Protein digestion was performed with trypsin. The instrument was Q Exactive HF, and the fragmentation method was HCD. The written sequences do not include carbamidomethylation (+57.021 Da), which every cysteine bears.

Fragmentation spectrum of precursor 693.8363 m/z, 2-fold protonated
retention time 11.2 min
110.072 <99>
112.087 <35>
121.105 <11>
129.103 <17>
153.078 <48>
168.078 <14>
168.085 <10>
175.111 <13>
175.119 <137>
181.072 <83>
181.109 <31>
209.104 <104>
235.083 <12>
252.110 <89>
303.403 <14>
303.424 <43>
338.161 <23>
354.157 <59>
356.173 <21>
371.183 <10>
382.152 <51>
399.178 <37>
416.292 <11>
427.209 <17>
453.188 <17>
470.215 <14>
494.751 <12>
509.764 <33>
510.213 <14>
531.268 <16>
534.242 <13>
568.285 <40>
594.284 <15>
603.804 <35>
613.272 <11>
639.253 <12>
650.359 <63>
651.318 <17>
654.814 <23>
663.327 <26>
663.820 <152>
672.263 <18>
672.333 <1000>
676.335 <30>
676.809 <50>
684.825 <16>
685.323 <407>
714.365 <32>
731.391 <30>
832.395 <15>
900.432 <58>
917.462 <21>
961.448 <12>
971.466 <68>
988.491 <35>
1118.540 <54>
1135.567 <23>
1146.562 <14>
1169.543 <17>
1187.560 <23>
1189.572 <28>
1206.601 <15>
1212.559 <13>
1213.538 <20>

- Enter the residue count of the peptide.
  Residues: 12.

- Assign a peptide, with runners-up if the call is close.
  [+43.0058]-HAFAGESQANRR, 0.90

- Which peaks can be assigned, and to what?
  Imm-H	110.07
Imm-R-NH3	112.09
a1	153.08
y1	175.12
b1	181.07
b2	252.11
a3	371.18
b3	399.18
b4	470.22
y9(2+)	494.75
y10(2+)	568.29
y11(2+)	603.80
parent-H2O(2+)	684.83
parent-NH3(2+)	685.32
y6-NH3	714.37
y6	731.39
y8-NH3	900.43
y8	917.46
y9-NH3	971.47
y9	988.49
y10-NH3	1118.54
y10	1135.57
y11-NH3	1189.57
y11	1206.60
b11	1212.56

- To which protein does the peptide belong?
  Rubrerythrin (rbr, A0A0S4KSY1), residues 16 to 27.

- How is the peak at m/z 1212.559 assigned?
  You are looking at b11 at m/z 1212.559, which corresponds to the first 11 residues (HAFAGESQANR), charge 1+.